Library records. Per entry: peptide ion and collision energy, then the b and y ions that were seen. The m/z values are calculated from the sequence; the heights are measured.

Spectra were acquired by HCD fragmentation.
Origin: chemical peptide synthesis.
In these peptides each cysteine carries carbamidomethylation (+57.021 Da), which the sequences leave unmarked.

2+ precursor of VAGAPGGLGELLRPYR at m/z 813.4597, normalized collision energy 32
171.113 100 b2
175.119 210 y1
228.134 500 b3
299.171 130 b4
396.224 20 b5
435.235 290 y3
453.246 20 b6
502.288 10 y8++
510.267 30 b7
558.830 20 y9++
587.341 50 y10++
591.336 30 y4
596.346 10 b13++
615.851 30 y11++
623.351 20 b8
664.378 999 y12++
680.373 10 b9
699.896 120 y13++
704.420 20 y5
728.407 240 y14++
763.926 170 y15++
809.415 30 b10
817.504 100 y6
946.547 10 y7
1003.568 40 y8
1116.652 10 y9
1173.674 20 y10
1191.684 100 b13
1230.695 20 y11
1327.748 180 y12
1451.801 70 b15
1455.807 10 y14

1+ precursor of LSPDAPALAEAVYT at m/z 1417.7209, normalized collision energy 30
201.123 73 b2
283.129 88 y2
298.176 59 b3
413.203 73 b4
484.240 529 b5
581.293 191 b6
766.398 29 y7
934.488 323 y9
965.494 705 b10
1036.531 999 b11
1135.599 441 b12
1217.605 191 y12
1298.663 88 b13

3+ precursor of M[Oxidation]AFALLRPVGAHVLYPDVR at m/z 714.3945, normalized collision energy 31
175.119 160 y1
219.080 150 b2
274.187 999 y2
366.148 120 b3
437.185 30 b4
486.267 130 y4
499.775 50 y8++
550.269 20 b5
572.321 20 b11++
613.338 30 y11++
640.850 270 b12++
649.330 150 y5
661.864 20 y12++
690.384 150 b13++
746.927 80 b14++
762.414 320 y6
796.457 70 y14++
819.455 30 b7
828.458 40 b15++
852.999 80 y15++
861.483 150 y7
888.518 190 y16++
934.498 60 b17++
962.052 170 y17++
997.570 60 y18++
998.542 80 y8
1072.597 20 b10
1126.600 30 y10
1143.634 110 b11

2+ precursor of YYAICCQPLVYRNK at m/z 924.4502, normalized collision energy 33
327.134 619 b2
398.171 829 b3
417.257 140 y3
580.320 509 y4
669.326 200 y10++
679.389 150 y5
725.868 250 y11++
889.525 769 y7
1017.584 220 y8
1177.615 390 y9
1337.645 999 y10
1450.729 190 y11
1521.766 340 y12

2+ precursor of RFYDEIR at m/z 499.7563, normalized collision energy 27
175.119 250 y1
288.203 999 y2
417.246 430 y3
467.240 20 b3
532.273 20 y4
582.267 639 b4
695.336 80 y5
711.310 979 b5
824.394 190 b6
842.404 180 y6

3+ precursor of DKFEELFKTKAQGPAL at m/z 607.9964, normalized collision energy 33
132.102 999 y1
203.139 245 y2
244.129 824 b2
300.192 614 y3
325.145 35 b5++
357.213 403 y4
391.198 421 b3
457.277 140 y9++
485.272 105 y5
520.240 228 b4
530.811 70 y10++
556.309 88 y6
569.793 53 b9++
587.353 88 y11++
633.840 70 b10++
649.283 333 b5
651.874 123 y12++
669.359 70 b11++
684.404 158 y7
716.396 175 y13++
733.388 105 b12++
761.899 123 b13++
762.367 368 b6
785.452 456 y8
789.930 648 y14++
810.425 18 b14++
845.944 123 b15++
909.435 105 b7
913.547 245 y9
1037.530 18 b8
1060.615 123 y10

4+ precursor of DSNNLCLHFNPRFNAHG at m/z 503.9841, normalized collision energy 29
203.066 430 b2
213.098 160 y2
317.109 20 b3
399.528 100 y10+++
399.704 100 y7++
431.152 40 b4
437.223 280 y11+++
456.725 150 y8++
490.567 809 y12+++
528.261 709 y13+++
530.260 460 y9++
544.236 30 b5
545.247 30 y5
566.276 879 y14+++
598.789 769 y10++
604.290 999 y15+++
633.301 170 y16+++
655.331 400 y11++
735.346 819 y12++
791.888 290 y13++
798.401 70 y7
848.910 100 y14++
912.443 60 y8
1059.512 60 y9

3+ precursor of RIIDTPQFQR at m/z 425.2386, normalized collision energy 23
175.119 60 y1
225.627 50 y3++
249.655 10 b4++
270.192 40 b2
300.179 20 b5++
303.178 120 y2
338.182 999 y5++
348.706 30 b6++
383.277 90 b3
388.706 30 y6++
412.735 20 b7++
450.246 739 y3
498.303 589 b4
578.305 360 y4
599.351 989 b5
675.357 380 y5
824.462 60 b7

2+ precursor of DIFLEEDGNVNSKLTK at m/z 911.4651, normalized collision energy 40
147.113 130 y1
229.118 999 b2
248.160 230 y2
361.245 170 y3
376.187 519 b3
489.271 50 b4
489.340 110 y4
576.372 140 y5
690.414 160 y6
789.483 70 y7
903.526 10 y8
960.547 110 y9
1075.574 70 y10
1204.617 60 y11
1333.659 50 y12
1446.743 10 y13

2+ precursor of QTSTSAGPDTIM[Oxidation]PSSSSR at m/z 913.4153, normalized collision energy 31
175.119 50 y1
230.114 200 b2
317.146 60 b3
349.183 90 y3
436.215 80 y4
576.262 40 b6
597.277 70 y11++
620.300 999 y6
625.788 80 y12++
661.306 60 y13++
767.335 330 y7
880.419 100 y8
981.467 170 y9
1096.494 40 y10
1193.547 340 y11
1250.568 559 y12
1321.605 210 y13
1408.637 150 y14
1509.685 40 y15
1596.717 60 y16

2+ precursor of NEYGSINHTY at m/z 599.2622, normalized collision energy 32
182.081 90 y1
244.093 999 b2
283.129 110 y2
407.156 310 b3
420.188 450 y3
477.719 30 y8++
534.231 330 y4
647.315 150 y5
734.347 170 y6
791.368 679 y7
954.432 579 y8
1083.474 10 y9

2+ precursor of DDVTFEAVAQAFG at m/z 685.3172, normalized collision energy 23
223.108 999 y2
231.061 170 b2
294.145 290 y3
330.130 390 b3
422.203 180 y4
431.177 390 b4
493.241 579 y5
578.246 90 b5
592.309 180 y6
663.346 240 y7
707.288 220 b6
778.325 440 b7
792.389 150 y8
877.394 609 b8
939.457 110 y9
948.431 230 b9
1147.527 649 b11

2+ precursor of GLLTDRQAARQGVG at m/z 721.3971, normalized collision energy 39
171.113 357 b2
175.108 71 y2
284.197 143 b3
385.245 36 b4
463.756 36 b9++
471.765 999 y9++
516.289 143 y5
529.279 36 y10++
541.807 214 b10++
579.802 71 y11++
587.326 178 y6
605.836 36 b11++
634.347 71 b12++
656.373 143 b6
658.363 285 y7
692.886 107 y13++
784.431 71 b7
786.422 285 y8
855.468 71 b8
926.505 214 b9